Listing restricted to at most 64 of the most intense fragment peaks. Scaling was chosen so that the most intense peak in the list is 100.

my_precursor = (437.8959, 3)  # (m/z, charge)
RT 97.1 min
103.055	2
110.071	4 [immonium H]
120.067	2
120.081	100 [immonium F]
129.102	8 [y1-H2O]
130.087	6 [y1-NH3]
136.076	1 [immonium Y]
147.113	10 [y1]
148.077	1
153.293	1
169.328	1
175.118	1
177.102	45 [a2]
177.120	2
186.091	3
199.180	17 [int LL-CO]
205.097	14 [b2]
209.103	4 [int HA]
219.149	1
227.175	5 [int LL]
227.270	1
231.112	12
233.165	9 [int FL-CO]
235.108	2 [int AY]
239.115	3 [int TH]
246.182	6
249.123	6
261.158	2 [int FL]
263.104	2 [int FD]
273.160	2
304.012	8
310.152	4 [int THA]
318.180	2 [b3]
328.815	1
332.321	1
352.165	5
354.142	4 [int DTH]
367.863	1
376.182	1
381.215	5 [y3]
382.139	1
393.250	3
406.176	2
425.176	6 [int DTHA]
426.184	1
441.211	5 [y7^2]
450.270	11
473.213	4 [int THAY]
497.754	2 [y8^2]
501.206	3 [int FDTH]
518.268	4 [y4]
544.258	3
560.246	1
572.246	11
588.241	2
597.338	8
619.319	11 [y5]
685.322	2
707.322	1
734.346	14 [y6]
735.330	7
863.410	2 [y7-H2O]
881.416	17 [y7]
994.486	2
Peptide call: GFLLFDTHAYK (0.99)
Mods: none | Theoretical neutral mass: 1310.6659 Da | Precursor error: -0.0 ppm | Intensity explained: 74% | From protein: Imidazoleglycerol-phosphate dehydratase (hisB, A0AAI8MQ64) | Protein positions: 114-124 | Order not shown by the fragments: G1-F2, A9-Y10

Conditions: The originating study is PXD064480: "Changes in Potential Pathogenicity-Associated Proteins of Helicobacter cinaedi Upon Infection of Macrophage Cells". Organism of origin: Helicobacter cinaedi CCUG 18818 = ATCC BAA-847. Digest: trypsin. Data acquired on Q Exactive HF.